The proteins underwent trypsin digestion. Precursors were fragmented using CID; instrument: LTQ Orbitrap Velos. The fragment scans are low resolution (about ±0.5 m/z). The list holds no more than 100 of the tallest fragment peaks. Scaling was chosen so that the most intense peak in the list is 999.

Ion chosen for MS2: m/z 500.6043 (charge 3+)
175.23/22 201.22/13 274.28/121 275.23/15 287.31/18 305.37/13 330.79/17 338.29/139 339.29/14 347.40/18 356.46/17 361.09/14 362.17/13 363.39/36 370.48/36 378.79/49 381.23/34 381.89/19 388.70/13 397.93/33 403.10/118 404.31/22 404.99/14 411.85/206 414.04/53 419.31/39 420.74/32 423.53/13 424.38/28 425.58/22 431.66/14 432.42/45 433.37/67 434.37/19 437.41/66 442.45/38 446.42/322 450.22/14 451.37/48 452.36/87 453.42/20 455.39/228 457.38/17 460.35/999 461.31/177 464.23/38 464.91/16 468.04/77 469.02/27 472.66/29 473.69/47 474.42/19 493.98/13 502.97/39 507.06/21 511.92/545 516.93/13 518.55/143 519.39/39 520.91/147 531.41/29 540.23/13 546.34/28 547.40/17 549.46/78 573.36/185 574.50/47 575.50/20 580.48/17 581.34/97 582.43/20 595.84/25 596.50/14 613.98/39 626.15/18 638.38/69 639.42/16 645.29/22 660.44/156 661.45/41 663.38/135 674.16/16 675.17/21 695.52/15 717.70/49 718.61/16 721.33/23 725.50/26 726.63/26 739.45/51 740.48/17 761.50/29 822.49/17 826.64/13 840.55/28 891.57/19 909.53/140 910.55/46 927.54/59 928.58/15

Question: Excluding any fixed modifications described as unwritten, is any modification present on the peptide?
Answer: The answer is yes: an iTRAQ 8-plex tag on the N-terminus.

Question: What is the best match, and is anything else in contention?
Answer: (+304.21)-FEGTTSLGEVR
Certainty: near certain

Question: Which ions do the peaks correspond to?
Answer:
175.23 y1
274.28 y2
460.35 y4
573.36 y5
660.44 y6
761.50 y7
381.23 y7++
452.36 b1
581.34 b2
638.38 b3
739.45 b4
840.55 b5
420.74 b5++
927.54 b6
520.91 b7++
663.38 b10++
411.85 b5-H2O++
909.53 b6-H2O
455.39 b6-H2O++
511.92 b7-H2O++
424.38 a1
453.42 b1 iso1
461.31 y4 iso1
574.50 y5 iso1
582.43 b2 iso1
639.42 b3 iso1
661.45 y6 iso1
740.48 b4 iso1
910.55 b6-H2O iso1
928.58 b6 iso1

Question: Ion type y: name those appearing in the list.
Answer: y1, y2, y4, y5, y6 and y7.